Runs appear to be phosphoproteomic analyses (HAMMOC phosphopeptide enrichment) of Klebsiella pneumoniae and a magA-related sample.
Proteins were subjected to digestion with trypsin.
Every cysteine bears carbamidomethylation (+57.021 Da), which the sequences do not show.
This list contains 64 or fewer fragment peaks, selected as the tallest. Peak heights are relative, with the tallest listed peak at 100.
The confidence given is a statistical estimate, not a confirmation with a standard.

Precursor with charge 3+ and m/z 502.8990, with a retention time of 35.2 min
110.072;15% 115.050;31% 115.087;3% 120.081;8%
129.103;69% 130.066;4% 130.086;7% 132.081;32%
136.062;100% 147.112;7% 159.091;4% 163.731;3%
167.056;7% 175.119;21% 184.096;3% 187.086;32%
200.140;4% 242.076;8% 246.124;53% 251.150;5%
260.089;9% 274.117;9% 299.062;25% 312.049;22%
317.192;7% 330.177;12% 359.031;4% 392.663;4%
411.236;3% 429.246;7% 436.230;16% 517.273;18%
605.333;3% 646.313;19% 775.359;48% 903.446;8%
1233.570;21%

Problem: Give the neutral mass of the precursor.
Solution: Evaluating 3 × (m/z − 1.00728) gives 1505.675 Da.

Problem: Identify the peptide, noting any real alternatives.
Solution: SWGSDAKEEAEAAR
Est. probability: 0.99

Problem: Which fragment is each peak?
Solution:
- W immonium, 159.091
- y1, 175.119
- GSD-H2O internal, 242.076
- a2, 246.124
- GSD internal, 260.089
- b2, 274.117
- y3, 317.192
- y5, 517.273
- y6, 646.313
- y7, 775.359
- y8, 903.446
- y12, 1233.570